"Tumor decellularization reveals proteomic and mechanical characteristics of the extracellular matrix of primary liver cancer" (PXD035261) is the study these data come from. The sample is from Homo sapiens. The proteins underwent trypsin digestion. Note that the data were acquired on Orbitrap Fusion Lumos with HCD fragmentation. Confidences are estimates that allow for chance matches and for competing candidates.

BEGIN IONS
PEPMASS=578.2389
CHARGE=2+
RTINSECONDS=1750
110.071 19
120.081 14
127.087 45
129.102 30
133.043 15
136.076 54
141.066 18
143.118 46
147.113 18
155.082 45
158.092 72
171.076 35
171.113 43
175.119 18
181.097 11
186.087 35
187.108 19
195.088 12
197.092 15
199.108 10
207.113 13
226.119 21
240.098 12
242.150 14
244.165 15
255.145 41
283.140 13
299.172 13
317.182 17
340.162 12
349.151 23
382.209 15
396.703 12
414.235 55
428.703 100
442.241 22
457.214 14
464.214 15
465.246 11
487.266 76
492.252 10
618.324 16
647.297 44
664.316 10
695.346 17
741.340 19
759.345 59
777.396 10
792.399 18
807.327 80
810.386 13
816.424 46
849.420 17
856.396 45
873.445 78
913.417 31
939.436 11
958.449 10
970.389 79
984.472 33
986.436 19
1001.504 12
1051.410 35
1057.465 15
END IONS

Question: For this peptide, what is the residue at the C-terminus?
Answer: Lysine, i.e. K.

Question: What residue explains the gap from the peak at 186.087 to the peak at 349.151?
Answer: The residue mass of tyrosine (Y) is 163.063, which matches the gap of 163.064.

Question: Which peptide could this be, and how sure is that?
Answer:
#1 NAYC[+57.0215]C[+57.0215]PGWK (0.99)

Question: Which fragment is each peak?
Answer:
129.102: y1-H2O+
133.043: immonium C(cam)
136.076: immonium Y
147.113: y1+
158.092: a2+
186.087: b2+
349.151: b3+
487.266: y4+
647.297: y5+
807.327: y6+
970.389: y7+

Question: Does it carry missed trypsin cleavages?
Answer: The peptide contains none.

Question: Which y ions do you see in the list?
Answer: y1, y4, y5, y6 and y7.

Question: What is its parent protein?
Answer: Fibrillin-1 (FBN1, P35555), residues 64 to 72.

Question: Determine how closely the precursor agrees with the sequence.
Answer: Theory gives m/z 578.2391; the error is then -0.4 ppm.